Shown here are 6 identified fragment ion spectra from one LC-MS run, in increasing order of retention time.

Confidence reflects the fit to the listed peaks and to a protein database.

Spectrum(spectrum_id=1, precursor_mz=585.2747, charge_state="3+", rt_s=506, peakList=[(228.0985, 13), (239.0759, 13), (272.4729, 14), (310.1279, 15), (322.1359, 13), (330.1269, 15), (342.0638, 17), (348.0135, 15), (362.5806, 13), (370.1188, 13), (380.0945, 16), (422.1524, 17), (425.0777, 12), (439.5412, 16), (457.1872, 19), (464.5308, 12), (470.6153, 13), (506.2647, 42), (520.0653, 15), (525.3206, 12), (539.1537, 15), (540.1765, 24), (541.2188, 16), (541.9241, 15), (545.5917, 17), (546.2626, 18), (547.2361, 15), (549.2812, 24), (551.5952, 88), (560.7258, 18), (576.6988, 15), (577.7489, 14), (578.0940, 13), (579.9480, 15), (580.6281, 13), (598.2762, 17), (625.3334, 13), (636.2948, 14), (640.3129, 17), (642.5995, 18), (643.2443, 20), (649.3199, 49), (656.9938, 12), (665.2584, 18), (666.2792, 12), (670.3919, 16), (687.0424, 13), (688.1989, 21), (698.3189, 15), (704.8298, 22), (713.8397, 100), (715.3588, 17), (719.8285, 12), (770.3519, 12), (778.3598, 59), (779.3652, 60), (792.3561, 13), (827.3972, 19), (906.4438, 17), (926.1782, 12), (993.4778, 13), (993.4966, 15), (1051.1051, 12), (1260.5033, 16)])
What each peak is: 330.1269 int EEA, 457.1872 b4, 549.2812 y9^2, 551.5952 y14^3, 640.3129 y11-H2O^2, 643.2443 int PEEEAS, 649.3199 y11^2, 670.3919 y5, 704.8298 y12-H2O^2, 713.8397 y12^2, 778.3598 y13^2, 993.4966 y8-NH3
Sequence: TPEEEASPNEERPLR [0.90]

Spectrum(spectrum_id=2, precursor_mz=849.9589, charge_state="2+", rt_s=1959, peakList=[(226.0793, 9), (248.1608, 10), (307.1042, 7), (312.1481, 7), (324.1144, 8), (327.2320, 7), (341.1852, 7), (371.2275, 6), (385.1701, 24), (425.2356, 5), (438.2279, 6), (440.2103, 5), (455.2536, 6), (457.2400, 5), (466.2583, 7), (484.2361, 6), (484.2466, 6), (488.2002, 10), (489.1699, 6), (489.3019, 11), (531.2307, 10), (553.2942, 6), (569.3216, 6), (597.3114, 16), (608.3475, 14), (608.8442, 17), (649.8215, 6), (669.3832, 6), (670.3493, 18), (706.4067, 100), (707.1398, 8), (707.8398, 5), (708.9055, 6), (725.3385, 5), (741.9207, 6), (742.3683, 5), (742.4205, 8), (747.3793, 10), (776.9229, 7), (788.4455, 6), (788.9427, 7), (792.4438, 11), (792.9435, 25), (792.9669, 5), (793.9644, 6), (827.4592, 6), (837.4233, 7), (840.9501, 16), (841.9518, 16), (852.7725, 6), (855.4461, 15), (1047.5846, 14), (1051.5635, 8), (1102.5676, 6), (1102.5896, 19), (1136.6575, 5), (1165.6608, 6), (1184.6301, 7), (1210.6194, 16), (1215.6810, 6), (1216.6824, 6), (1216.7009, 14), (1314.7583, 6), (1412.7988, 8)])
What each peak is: 248.1608 y2, 371.2275 int LKE, 385.1701 b4, 484.2361 b5, 489.3019 y4, 597.3114 b12-NH3^2, 608.3475 y11^2, 608.8442 y11^2 isotope, 706.4067 y13^2, 741.9207 y14^2, 742.4205 y14^2 isotope, 747.3793 y6, 776.9229 b15^2, 792.4438 y15^2, 840.9501 precursor-H2O^2, 1102.5896 y10, 1210.6194 b12, 1215.6810 y11, 1216.6824 y11 isotope, 1314.7583 y12
Sequence: DTAPVLGGLKEEQITK [0.99]

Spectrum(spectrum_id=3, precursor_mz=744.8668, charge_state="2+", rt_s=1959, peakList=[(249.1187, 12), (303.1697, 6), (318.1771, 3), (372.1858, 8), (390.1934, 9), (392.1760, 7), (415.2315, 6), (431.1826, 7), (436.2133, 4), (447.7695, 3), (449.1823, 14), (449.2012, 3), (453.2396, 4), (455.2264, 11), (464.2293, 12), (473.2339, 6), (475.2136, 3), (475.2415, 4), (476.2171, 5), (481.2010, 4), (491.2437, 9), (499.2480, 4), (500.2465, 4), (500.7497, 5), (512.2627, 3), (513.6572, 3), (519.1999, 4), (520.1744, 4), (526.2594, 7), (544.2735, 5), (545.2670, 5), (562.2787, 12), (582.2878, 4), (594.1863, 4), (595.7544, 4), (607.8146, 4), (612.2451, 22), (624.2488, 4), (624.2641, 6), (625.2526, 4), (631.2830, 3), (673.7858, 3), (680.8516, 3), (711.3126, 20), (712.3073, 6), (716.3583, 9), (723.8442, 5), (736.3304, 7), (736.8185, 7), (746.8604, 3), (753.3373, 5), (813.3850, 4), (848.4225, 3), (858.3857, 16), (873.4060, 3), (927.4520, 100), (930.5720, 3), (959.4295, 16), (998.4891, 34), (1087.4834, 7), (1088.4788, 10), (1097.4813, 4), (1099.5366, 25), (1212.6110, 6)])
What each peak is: 249.1187 a2, 303.1697 y2, 372.1858 b3-H2O, 390.1934 b3, 453.2396 int PNQL, 455.2264 y8-H2O^2, 464.2293 y8^2, 473.2339 b4-H2O, 491.2437 b4, 544.2735 b5-H2O, 562.2787 b5, 716.3583 y6, 927.4520 y8, 998.4891 y9, 1099.5366 y10, 1212.6110 y11
Sequence: EFLTAPNQLGDQR [0.90]
Further peaks fit a co-eluting peptide: AGLC[+57.0215]QTFVYGGC[+57.0215]R [z=2] - 612.2451 y5, 711.3126 y6, 858.3857 y7, 959.4295 y8, 1087.4834 y9

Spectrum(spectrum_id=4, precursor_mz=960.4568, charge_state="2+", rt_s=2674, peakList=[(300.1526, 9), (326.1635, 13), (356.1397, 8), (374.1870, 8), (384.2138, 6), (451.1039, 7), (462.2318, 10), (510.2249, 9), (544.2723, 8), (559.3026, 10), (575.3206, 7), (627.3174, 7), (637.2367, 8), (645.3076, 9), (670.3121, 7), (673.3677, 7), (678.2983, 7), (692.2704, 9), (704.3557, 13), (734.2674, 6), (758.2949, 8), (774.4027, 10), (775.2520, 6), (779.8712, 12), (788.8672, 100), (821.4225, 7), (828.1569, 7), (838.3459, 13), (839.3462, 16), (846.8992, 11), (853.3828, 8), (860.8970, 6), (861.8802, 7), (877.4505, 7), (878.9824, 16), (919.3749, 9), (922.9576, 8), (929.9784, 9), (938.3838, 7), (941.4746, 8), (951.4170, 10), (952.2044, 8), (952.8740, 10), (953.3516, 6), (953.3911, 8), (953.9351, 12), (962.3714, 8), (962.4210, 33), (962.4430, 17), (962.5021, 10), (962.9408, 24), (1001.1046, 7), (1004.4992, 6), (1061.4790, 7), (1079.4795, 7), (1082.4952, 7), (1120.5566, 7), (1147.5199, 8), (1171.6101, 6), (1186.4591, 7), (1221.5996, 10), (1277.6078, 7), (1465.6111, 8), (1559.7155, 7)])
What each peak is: 326.1635 b3-H2O, 462.2318 y3, 575.3206 y4, 774.4027 y6, 779.8712 y14-H2O^2, 788.8672 y14^2, 853.3828 b8-H2O, 962.5021 y8, 1120.5566 y10, 1221.5996 y11, 1559.7155 y14-NH3
Sequence: ETIPEETASSTAQLWEK [0.90]

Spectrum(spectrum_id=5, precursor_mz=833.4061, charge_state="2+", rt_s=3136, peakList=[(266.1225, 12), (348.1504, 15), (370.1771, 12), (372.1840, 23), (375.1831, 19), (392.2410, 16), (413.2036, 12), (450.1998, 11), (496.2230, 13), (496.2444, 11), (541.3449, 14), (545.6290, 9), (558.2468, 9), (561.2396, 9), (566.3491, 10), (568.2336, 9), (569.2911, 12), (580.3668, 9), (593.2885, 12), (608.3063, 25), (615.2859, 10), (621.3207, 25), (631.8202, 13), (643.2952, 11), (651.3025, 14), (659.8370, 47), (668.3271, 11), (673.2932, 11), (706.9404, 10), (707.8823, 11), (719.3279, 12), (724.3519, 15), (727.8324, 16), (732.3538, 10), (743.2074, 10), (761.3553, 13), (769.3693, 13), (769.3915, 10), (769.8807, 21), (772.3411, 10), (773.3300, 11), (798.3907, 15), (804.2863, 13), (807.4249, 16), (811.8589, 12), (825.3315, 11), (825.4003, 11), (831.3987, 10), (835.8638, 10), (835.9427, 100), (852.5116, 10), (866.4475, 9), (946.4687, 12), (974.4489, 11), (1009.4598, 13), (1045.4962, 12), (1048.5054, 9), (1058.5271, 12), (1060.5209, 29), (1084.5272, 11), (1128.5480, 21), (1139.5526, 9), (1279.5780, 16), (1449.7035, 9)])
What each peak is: 348.1504 b3, 608.3063 b5, 621.3207 y5, 659.8370 y11^2, 724.3519 y12^2, 807.4249 y7, 1045.4962 b9, 1058.5271 y9, 1128.5480 b10-H2O
Sequence: AFEFLNHSVTMLEK [0.90]

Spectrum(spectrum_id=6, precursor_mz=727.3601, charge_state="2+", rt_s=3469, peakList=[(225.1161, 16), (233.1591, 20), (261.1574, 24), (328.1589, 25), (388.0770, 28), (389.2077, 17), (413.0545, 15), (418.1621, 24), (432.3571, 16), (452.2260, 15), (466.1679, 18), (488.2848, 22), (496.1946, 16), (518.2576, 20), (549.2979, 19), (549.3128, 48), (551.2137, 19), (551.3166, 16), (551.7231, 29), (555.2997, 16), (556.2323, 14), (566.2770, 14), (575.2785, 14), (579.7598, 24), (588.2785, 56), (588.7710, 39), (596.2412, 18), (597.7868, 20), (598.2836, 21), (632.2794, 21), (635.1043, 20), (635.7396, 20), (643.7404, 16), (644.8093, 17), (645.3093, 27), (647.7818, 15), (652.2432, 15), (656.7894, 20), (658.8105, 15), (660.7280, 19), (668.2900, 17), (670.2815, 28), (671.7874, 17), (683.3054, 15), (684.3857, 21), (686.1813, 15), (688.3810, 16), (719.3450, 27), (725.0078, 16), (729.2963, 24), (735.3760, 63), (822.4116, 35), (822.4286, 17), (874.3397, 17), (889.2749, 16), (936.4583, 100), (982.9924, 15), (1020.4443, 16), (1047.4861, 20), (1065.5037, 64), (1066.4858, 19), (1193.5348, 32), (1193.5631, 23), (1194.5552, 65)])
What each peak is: 233.1591 a2, 261.1574 b2, 518.2576 b4, 549.3128 y4, 588.2785 y9-H2O^2, 588.7710 y9-NH3^2, 644.8093 y10-H2O^2, 645.3093 y10-NH3^2, 719.3450 b6, 735.3760 y5, 822.4286 y6, 936.4583 y7, 1047.4861 y8-H2O, 1065.5037 y8, 1193.5631 y9
Sequence: FLQENSWNIFR [0.99]

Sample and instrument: Recorded for this sample: organism: Macaca fascicularis; material: sperm. Protein cleavage by trypsin. Instrument of acquisition: timsTOF Pro.